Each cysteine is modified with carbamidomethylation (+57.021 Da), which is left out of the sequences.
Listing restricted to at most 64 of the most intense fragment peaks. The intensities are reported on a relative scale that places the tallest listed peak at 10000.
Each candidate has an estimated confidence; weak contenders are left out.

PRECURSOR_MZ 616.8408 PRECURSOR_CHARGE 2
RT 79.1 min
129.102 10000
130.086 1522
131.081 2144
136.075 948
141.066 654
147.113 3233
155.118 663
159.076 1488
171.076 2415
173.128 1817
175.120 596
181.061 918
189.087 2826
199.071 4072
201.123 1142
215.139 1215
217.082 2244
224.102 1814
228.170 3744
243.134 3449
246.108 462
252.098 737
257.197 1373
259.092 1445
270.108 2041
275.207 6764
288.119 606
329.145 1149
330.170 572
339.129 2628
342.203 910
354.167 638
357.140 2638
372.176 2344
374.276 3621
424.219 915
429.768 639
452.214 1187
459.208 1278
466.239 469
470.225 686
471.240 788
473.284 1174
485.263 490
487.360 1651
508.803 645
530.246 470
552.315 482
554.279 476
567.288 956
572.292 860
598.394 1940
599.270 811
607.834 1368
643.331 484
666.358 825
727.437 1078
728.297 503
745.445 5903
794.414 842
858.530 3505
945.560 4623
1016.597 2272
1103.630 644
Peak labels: 147.113 is y1 +K, 275.207 is y2 +K, 374.276 is y3 +V, 487.360 is y4 +I, 745.445 is y6 +EE, 858.530 is y7 +L, 429.768 is y7++, 945.560 is y8 +S, 473.284 is y8++, 1016.597 is y9 +A, 508.803 is y9++, 1103.630 is y10 +S, 552.315 is y10++, 217.082 is b2 +ES, 288.119 is b3 +A, 129.102 is y1-H2O, 130.086 is y1-NH3, 257.197 is y2-H2O, 598.394 is y5-H2O, 727.437 is y6-H2O, 199.071 is b2-H2O, 270.108 is b3-H2O, 357.140 is b4-H2O, 470.225 is b5-H2O, 599.270 is b6-H2O, 189.087 is a2, 607.834 is precursor-H2O++, 131.081 is int. SA-CO, 141.066 is int. SA-H2O, 159.076 is int. SA, 173.128 is int. SL-CO, 201.123 is int. SL, 215.139 is int. LE-CO, 228.170 is int. VK, 243.134 is int. LE, 246.108 is int. SAS, 259.092 is int. EE, 342.203 is int. EIV, 354.167 is int. LEE-H2O, 372.176 is int. LEE, 459.208 is int. SLEE, 485.263 is int. LEEI
Best match: ESASLEEIVKK
Assignment confidence: confident
Other possibilities: none
Formula: C53H93N13O20; Monoisotopic mass: 1231.6660 Da; Precursor error: +0.9 ppm; Intensity explained: 81%; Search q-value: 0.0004; Protein: Superoxide dismutase (sodB, Q1LR01); Position in protein: 49-59; Peptide ends: one end was not made by the enzyme

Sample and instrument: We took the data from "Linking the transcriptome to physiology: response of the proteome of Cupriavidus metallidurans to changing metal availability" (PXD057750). Species: Cupriavidus metallidurans CH34. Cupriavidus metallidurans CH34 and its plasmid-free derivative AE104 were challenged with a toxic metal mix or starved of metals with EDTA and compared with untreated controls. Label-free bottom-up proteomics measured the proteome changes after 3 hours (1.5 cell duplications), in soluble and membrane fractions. The sample: medium: Tris-buffered mineral salt medium with sodium gluconate. Proteins were cut into peptides with trypsin. Tandem mass spectra were obtained on Orbitrap Exploris 480 by means of HCD fragmentation.